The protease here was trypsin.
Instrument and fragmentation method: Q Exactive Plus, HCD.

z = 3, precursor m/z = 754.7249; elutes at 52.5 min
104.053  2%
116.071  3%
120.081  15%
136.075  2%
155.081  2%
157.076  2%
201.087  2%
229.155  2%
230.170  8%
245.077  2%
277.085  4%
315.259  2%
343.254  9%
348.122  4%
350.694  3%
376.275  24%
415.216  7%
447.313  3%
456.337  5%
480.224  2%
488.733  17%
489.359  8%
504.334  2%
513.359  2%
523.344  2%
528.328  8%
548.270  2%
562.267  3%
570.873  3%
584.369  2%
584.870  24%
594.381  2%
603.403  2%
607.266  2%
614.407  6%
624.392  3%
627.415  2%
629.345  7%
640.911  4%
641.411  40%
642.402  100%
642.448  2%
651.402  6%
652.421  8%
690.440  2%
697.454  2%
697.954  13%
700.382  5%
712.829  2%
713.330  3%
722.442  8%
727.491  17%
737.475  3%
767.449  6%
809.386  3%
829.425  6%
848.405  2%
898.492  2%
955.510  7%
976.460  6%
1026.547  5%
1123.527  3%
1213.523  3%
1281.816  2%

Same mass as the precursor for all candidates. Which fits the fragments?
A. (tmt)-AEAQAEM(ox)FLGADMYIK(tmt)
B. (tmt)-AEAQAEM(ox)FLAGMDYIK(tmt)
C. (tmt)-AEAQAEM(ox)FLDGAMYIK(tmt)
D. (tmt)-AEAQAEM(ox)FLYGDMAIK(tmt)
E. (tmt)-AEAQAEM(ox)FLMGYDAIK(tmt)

The peptide is (tmt)-AEAQAEM(ox)FLAGMDYIK(tmt) (B).

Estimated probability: 0.99
Annotation: imm(M) (104.053), imm(F) (120.081), imm(Y) (136.075), whole tag (230.170), int AEM(ox) (348.122), y1 (376.275), y2 (489.359), b4 (629.345), y3 (652.421), b5 (700.382), y4 (767.449), b6 (829.425), y5 (898.492), y6 (955.510), b7 (976.460), y7 (1026.547), b8 (1123.527)